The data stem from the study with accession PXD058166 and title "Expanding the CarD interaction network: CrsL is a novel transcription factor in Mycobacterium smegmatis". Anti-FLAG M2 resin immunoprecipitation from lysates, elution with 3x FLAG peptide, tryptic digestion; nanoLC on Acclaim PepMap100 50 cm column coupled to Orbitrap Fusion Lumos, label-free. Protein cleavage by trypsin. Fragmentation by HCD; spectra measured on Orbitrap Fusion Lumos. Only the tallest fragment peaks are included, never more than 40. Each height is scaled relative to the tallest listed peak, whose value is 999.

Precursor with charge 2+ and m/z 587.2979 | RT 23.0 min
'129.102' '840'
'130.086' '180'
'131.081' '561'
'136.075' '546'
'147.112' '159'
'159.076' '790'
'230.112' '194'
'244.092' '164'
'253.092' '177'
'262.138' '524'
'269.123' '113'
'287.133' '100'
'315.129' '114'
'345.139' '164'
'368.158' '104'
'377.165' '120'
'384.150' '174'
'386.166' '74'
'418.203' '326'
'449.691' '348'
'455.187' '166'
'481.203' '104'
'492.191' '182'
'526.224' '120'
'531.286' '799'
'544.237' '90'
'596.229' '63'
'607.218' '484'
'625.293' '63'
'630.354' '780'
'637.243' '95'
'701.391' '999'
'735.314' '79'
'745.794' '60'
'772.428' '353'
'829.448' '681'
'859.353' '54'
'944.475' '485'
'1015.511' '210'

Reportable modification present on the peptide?
No modifications to list.

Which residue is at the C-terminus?
It is arginine (R).

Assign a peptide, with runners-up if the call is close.
  SAADGAAVLNER 0.99

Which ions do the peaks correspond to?
* 131.081 = a2
* 159.076 = b2
* 230.112 = b3
* 244.092 = internal NE
* 287.133 = y2-NH3
* 315.129 = internal AADG
* 345.139 = b4
* 384.150 = b5-H2O
* 418.203 = y3
* 455.187 = b6-H2O
* 526.224 = b7-H2O
* 531.286 = y4
* 544.237 = b7
* 625.293 = b8-H2O
* 630.354 = y5
* 701.391 = y6
* 772.428 = y7
* 829.448 = y8
* 944.475 = y9
* 1015.511 = y10